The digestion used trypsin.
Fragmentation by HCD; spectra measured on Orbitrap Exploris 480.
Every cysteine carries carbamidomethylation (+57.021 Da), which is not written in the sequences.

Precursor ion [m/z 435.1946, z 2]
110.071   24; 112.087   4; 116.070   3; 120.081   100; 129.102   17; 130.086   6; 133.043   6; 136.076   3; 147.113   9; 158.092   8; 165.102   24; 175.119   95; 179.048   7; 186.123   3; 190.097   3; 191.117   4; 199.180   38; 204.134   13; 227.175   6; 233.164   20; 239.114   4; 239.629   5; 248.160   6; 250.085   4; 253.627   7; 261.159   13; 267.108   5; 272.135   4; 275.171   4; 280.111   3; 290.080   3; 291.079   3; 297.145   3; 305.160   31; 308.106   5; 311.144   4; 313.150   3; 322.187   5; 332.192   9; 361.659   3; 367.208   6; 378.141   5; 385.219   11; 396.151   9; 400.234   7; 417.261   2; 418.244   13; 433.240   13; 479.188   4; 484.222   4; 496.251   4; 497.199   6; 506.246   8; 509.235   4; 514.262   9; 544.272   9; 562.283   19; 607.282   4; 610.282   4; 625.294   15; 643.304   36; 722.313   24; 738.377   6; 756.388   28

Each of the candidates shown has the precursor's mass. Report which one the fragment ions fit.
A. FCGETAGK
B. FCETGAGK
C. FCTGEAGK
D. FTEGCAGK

B, that is, FCETGAGK.

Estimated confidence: 0.99
Peaks accounted for: 120.081: imm(F); 129.102: y1-H2O; 130.086: y1-NH3; 133.043: imm(C(cam)); 147.113: y1; 186.123: y2-H2O; 204.134: y2; 275.171: y3; 280.111: a2; 308.106: b2; 332.192: y4; 361.659: y7²⁺; 433.240: y5; 544.272: y6-H2O; 562.283: y6; 722.313: y7